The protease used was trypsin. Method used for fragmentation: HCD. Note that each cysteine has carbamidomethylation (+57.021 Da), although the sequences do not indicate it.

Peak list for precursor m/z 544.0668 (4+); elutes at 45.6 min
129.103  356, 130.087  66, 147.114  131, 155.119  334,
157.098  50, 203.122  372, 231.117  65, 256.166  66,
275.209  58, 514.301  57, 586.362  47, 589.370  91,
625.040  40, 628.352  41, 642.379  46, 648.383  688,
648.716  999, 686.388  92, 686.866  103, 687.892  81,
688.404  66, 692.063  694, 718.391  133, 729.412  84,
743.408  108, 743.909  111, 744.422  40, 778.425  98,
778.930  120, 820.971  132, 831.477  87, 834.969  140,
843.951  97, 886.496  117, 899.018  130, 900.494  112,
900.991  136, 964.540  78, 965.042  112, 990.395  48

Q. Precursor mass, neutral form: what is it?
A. It is 2172.238 Da, since (m/z − 1.00728) × 4 gives that value.

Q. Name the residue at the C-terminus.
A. Lysine (K).

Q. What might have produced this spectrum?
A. VMADRIIGMRTQLVSNLKK
Probability correct: 99%

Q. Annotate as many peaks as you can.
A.
129.103: y1-H2O
130.087: y1-NH3
147.114: y1
203.122: a2
231.117: b2
275.209: y2
586.362: y15^3+
589.370: y5
648.383: y17^3+
648.716: y17^3+ isotope
686.866: b12^2+
692.063: y18^3+
743.408: b13^2+
743.909: b13^2+ isotope

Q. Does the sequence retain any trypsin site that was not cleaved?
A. 3, namely after R5, R10 and K18.

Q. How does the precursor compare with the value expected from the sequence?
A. The error is +6.7 ppm, given a calculated m/z of 544.0632.

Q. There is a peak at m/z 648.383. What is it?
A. m/z 648.383 = y17^3+; the last 17 residues (ADRIIGMRTQLVSNLKK), charge 3+.

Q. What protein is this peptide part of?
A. Aspartate aminotransferase, mitochondrial (GOT2, P00505), residues 346 to 364.